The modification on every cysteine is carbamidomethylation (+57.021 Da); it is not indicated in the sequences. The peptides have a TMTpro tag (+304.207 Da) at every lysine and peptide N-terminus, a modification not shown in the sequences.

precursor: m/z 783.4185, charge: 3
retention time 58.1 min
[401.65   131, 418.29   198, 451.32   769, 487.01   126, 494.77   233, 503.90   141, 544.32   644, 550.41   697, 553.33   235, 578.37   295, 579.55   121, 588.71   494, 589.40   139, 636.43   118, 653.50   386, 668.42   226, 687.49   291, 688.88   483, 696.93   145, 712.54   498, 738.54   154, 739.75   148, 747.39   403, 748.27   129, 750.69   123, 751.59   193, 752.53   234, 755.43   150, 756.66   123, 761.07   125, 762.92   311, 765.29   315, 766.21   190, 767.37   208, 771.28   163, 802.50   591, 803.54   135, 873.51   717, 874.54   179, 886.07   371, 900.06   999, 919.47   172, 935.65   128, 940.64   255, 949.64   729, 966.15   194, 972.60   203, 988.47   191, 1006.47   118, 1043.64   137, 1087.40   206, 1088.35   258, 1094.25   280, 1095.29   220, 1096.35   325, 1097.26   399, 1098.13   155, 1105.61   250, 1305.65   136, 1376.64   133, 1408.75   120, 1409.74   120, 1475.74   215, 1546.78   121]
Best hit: ICPDESVAEAVAN[Deamidated]HVK 99%
PTMs: deamidation on N13
Error: -0.1 ppm
Share of listed intensity explained: 57%
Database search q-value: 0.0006
Organism: Homo sapiens
Residues whose order the peaks leave open: P3-E5
Fragment assignments: 451.32 [y1 +K] | 550.41 [y2 +V] | 687.49 [y3 +H] | 802.50 [y4 +N[Deamidated]] | 873.51 [y5 +A] | 972.60 [y6 +V] | 487.01 [y6++] | 1043.64 [y7 +A] | 886.07 [y14++] | 966.15 [y15++ +C] | 418.29 [b1 +I] | 578.37 [b2 +C] | 919.47 [b5 +PDE] | 1006.47 [b6 +S] | 503.90 [b6++] | 1105.61 [b7 +V] | 588.71 [b8++ +A] | 1305.65 [b9 +E] | 653.50 [b9++] | 1376.64 [b10 +A] | 688.88 [b10++] | 1475.74 [b11 +V] | 738.54 [b11++] | 1546.78 [b12 +A] | 900.06 [b14++ +N[Deamidated]H] | 949.64 [b15++ +V] | 988.47 [b6-H2O] | 940.64 [b15-H2O++] | 579.55 [b2 iso1] | 803.54 [y4 iso1] | 874.54 [y5 iso1]

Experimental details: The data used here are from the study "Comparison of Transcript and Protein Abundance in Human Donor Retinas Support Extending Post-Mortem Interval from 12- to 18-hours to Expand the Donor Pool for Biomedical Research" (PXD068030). The biological material was derived from Homo sapiens. Sample details: material: retina (macular punch inferior to fovea); mixed in multiplex: post-mortem interval 12 h and 18 h, 7 donors; fraction: high pH fraction 21% acetonitrile. Protein digestion was performed with trypsin. Fragmentation by CID; spectra measured on Orbitrap Eclipse. Expect fragment mass errors of up to 0.5 m/z.